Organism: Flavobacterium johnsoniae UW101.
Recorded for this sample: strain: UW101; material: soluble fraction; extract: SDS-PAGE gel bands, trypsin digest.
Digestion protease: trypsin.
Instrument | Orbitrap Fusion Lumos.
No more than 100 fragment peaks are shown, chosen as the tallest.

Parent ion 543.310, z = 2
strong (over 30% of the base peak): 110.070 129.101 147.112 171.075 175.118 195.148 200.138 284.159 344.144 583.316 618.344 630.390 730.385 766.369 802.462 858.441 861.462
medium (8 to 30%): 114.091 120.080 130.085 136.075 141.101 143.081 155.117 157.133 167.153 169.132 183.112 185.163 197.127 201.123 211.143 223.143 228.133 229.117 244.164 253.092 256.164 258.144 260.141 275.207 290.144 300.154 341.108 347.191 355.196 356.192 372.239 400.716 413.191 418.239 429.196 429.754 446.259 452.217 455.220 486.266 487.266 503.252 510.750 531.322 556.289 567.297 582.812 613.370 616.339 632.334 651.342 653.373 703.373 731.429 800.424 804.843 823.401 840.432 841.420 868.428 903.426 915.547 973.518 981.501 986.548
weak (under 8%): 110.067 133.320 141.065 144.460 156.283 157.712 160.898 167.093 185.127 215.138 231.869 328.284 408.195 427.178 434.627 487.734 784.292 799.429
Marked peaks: 147.112 [y1], 275.207 [y2], 618.344 [y5], 731.429 [y6], 802.462 [y7], 915.547 [y8], 171.075 [b2], 284.159 [b3], 355.196 [b4], 129.101 [y1-H2O], 130.085 [y1-NH3], 143.081 [a2], 256.164 [a3], 300.154 [int. AID], 344.144 [int. DEV], 429.196 [int. AIDE]
First choice: (+26.02)-SGIAIDEVKK
Confidence: 70%
Measured neutral mass: 1084.605 Da